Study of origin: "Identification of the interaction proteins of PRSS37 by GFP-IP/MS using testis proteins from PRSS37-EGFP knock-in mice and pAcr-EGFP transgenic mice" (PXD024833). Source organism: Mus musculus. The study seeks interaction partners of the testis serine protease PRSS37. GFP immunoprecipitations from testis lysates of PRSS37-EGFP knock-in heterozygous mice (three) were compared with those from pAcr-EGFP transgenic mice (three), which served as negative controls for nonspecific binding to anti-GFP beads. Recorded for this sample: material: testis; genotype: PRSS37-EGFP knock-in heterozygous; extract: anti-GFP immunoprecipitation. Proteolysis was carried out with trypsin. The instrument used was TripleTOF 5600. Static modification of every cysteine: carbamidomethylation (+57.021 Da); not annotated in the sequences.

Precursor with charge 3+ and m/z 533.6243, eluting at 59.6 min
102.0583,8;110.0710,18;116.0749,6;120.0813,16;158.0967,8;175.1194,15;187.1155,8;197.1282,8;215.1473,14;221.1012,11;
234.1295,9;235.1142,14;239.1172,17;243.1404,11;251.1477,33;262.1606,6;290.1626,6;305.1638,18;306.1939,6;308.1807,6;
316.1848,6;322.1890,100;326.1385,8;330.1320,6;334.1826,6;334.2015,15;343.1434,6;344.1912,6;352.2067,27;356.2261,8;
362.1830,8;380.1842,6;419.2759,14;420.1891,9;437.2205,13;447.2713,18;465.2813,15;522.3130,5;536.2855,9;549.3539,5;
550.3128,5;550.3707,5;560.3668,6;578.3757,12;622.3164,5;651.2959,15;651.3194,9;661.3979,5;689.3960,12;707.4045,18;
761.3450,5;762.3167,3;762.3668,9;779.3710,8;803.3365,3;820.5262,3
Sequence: LHTLLELQDVDFR
Posterior probability: 0.99
Other possibilities: -
Formula: C72H115N19O22
Calculated monoisotopic mass: 1597.8464 Da
Error: +2.9 ppm
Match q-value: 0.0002
Species: Mus musculus
Observed mass: 1597.851 Da
Residues whose order the peaks leave open: L1-H2, T3-L4
Fragment matches:
- 322.1890: y2
- 251.1477: b2
- 305.1638: y2-NH3
- 447.2713: b4-H2O
- 707.4045: b6
- 110.0710: imm H
- 239.1172: internal HT
- 120.0813: imm F
- 465.2813: b4
- 175.1194: y1
- 437.2205: y3
- 578.3757: b5
- 689.3960: b6-H2O
- 420.1891: y3-NH3
- 651.3194: y5
- 536.2855: y4
- 779.3710: y6
- 330.1320: internal DVD
- 334.1826: b3-H2O
- 550.3707: a5
- 761.3450: y6-H2O